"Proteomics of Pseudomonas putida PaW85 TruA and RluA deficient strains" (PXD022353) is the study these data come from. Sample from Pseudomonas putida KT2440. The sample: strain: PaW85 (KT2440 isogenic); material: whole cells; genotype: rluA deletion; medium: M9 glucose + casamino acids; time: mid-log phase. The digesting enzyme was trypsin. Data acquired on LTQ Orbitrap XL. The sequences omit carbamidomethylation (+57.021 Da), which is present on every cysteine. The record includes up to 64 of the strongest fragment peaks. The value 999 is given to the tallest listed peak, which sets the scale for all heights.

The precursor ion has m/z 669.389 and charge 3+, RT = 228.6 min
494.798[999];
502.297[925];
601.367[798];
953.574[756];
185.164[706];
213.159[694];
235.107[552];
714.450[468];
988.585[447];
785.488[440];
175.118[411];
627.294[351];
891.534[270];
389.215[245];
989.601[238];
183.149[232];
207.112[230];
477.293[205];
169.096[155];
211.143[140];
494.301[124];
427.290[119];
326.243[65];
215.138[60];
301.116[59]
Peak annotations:
mz,ion
175.118,y1
389.215,y3
502.297,y4
601.367,y5
714.450,y6
785.488,y7
953.574,y9
477.293,y9^2
213.159,b2
326.243,b3
427.290,b4
185.164,a2
169.096,internal PA
183.149,internal PL-CO
211.143,internal PL
215.138,internal LT
627.294,internal PLAETD
ID: VILTPLAETDPAALVLVDR - confident, 99%
Monoisotopic mass: 2005.1459 Da; Explained intensity: 70%; Backbone bonds with an ion: 10 of 18; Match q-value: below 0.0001; Protein: 3-phosphoshikimate 1-carboxyvinyltransferase (aroA, Q88M05); Order not fixed by the main ion series: V1-I2, P5-D10, P11-A12, V17-D18